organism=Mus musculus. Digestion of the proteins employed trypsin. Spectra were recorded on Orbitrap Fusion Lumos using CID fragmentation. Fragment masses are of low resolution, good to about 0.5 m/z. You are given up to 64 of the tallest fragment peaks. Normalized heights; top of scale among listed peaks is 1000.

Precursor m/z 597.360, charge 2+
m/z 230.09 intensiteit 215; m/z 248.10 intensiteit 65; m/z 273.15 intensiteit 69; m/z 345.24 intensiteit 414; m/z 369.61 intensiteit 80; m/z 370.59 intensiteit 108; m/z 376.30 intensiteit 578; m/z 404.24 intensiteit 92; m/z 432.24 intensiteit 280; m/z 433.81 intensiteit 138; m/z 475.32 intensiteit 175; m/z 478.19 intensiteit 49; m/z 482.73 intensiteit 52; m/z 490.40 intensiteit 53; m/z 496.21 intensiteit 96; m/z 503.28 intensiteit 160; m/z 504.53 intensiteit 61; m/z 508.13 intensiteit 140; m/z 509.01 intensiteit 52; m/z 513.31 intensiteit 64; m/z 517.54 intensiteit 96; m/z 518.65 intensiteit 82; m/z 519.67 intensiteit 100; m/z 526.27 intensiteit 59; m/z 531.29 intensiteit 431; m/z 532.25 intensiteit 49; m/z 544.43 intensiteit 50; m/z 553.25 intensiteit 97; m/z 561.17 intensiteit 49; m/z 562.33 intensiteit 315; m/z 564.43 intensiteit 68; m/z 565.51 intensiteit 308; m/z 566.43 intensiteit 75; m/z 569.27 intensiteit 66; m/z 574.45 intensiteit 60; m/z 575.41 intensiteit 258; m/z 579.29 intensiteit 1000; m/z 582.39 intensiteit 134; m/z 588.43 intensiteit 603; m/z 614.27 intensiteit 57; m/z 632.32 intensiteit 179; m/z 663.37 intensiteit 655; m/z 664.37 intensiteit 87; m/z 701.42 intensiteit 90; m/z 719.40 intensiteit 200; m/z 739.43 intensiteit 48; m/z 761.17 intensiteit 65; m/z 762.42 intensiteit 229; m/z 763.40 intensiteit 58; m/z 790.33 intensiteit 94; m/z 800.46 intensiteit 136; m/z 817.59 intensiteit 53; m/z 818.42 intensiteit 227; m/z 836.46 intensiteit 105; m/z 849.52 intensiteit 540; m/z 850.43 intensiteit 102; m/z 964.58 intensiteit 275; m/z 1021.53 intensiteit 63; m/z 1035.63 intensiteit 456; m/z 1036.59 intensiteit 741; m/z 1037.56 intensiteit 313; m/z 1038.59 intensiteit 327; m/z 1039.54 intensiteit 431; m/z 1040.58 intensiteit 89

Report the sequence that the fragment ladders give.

For the precursor at m/z 597.360 in charge state 2+, the neutral mass is 1192.705 Da.

y ladder from the C-terminus, baseline water + proton = 19.018:
y1 376.30: +357.28 = K(+229.16)
y2 475.32: +99.02 = V
y3 562.33: +87.01 = S
y4 663.37: +101.04 = T
y5 762.42: +99.05 = V
y6 849.52: +87.10 = S
Whole peptide (MH+) minus the last y ion: 344.19 = D with the terminal +229.16

b series, read from the N-terminus, starting from a proton (1.007):
b1 345.24: +344.23 = D with the terminal +229.16
b2 432.24: +87.00 = S
b3 531.29: +99.05 = V
b4 632.32: +101.03 = T
b5 719.40: +87.08 = S
b6 818.42: +99.02 = V
MH+ minus water minus the last b ion: 357.28 = K(+229.16)

The spectrum matches [TMT6plex]-DSVTSVK[TMT6plex], whose calculated mass is 1192.707 Da.

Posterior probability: 99%
Fragment matches: 376.30 -> y(1); 475.32 -> y(2); 562.33 -> y(3); 663.37 -> y(4); 762.42 -> y(5); 849.52 -> y(6); 345.24 -> b(1); 432.24 -> b(2); 531.29 -> b(3); 632.32 -> b(4); 719.40 -> b(5); 818.42 -> b(6); 544.43 -> y(3)-H2O; 513.31 -> b(3)-H2O; 614.27 -> b(4)-H2O; 701.42 -> b(5)-H2O; 800.46 -> b(6)-H2O; 404.24 -> a(2); 503.28 -> a(3); 588.43 -> prec-H2O 2+; 532.25 -> b(3) isotope; 664.37 -> y(4) isotope; 763.40 -> y(5) isotope; 850.43 -> y(6) isotope